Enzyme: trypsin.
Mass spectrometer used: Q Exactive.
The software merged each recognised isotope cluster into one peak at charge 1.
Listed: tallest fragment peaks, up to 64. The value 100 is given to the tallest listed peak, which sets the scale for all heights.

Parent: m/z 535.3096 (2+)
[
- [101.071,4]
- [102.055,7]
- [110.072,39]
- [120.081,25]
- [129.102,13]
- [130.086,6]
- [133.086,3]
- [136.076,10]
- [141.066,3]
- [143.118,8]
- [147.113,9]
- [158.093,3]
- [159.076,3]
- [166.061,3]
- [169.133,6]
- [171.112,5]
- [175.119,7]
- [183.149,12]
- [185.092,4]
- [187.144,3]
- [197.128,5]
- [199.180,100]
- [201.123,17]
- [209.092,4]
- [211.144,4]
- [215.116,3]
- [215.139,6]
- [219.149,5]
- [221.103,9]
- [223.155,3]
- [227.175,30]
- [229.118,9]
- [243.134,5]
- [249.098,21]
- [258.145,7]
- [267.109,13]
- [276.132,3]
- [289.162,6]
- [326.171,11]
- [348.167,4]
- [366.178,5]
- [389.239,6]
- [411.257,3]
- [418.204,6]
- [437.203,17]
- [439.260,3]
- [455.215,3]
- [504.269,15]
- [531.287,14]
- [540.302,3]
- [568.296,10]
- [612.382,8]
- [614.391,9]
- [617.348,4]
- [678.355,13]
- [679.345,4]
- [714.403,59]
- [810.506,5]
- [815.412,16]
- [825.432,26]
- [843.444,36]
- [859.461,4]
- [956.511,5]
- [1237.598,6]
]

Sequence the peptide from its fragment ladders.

The uncharged mass of the precursor at m/z 535.3096 (2+) is 1068.605 Da.

y series from the C-terminal end, starting value H2O + H+ (19.018):
y1 147.113: +128.095 = K
y3 389.239: +242.126 = a gap consistent with E + L/I, or K + N
y4 504.269: +115.030 = D
y5 617.348: +113.079 = L/I
y6 714.403: +97.055 = P
y7 843.444: +129.041 = E
Subtract the last y ion from the whole peptide (MH+): 226.17 = maybe L/I + L/I

These singly charged ions give only part of the sequence: (226.17 Da)EPLD(242.126 Da)K. Leu and Ile weigh the same, so both are written L.

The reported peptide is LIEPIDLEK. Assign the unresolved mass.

226.17: LI, 226.168 by calculation
242.126: LE, 242.127 by calculation
Calculated mass 1068.607 Da; observed 1068.605 Da.

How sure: confident
Labelled peaks: 147.113 (y1), 389.239 (y3), 504.269 (y4), 617.348 (y5), 714.403 (y6), 843.444 (y7), 227.175 (b2), 129.102 (y1-H2O), 130.086 (y1-NH3), 258.145 (y2-H2O), 825.432 (y7-H2O), 199.180 (a2), 183.149 (internal PI-CO), 201.123 (internal ID-CO), 211.144 (internal PI), 215.139 (internal IE-CO), 229.118 (internal ID), 243.134 (internal IE), 326.171 (internal PID), 455.215 (internal EPID), 568.296 (internal PIDLE), 102.055 (immonium E)